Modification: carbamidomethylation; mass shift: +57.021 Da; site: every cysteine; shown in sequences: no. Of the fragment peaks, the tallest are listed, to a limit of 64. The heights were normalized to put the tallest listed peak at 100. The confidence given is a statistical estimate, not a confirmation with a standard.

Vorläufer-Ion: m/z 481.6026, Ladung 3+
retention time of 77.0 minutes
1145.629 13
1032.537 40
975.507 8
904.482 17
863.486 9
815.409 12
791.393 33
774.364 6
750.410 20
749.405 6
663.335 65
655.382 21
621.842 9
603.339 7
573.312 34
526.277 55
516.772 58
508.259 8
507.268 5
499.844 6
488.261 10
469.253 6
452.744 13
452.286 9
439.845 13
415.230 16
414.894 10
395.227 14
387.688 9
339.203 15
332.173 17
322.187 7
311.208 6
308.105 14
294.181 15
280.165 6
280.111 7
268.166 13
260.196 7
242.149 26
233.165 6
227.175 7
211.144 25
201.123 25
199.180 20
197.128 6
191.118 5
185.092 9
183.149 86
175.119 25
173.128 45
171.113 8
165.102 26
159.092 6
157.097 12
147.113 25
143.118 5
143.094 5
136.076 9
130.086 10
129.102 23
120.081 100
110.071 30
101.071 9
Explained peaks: 175.119 is y1 +R; 322.187 is y2 +F; 469.253 is y3 +F; 526.277 is y4 +G; 663.335 is y5 +H; 332.173 is y5²⁺; 791.393 is y6 +Q; 904.482 is y7 +L; 452.744 is y7²⁺; 975.507 is y8 +A; 488.261 is y8²⁺; 1032.537 is y9 +G; 516.772 is y9²⁺; 1145.629 is y10 +L; 573.312 is y10²⁺; 621.842 is y11²⁺ +P; 414.894 is y11³⁺; 201.123 is b2 +IS; 774.364 is y6-NH3; 387.688 is y6-NH3²⁺; 508.259 is y9-NH3²⁺; 280.165 is b3-H2O; 173.128 is a2; 143.118 is int(LG-CO); 157.097 is int(SP-CO); 171.113 is int(LG); 183.149 is int(PL-CO); 185.092 is int(SP); 211.144 is int(PL); 242.149 is int(LQ); 268.166 is int(PLG); 339.203 is int(PLGA); 452.286 is int(PLGAL); 101.071 is imm Q; 110.071 is imm H; 120.081 is imm F; 415.230 is y11³⁺ iso1
Possible sequences:
1) ISPLGALQHGFFR (0.99)
Precursor error: +2.0 ppm; Matched intensity: 74%; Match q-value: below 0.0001

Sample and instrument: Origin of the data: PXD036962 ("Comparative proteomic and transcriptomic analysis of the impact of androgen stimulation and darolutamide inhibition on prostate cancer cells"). Organism: Homo sapiens. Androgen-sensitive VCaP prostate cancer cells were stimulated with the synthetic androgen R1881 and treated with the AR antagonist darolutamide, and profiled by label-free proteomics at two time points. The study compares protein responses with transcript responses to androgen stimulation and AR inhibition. Experimental condition: strain: VCaP; material: prostate cancer cell line. Proteolysis was carried out with trypsin. The peptide ions were fragmented by HCD; the mass spectrometer was Q Exactive Plus.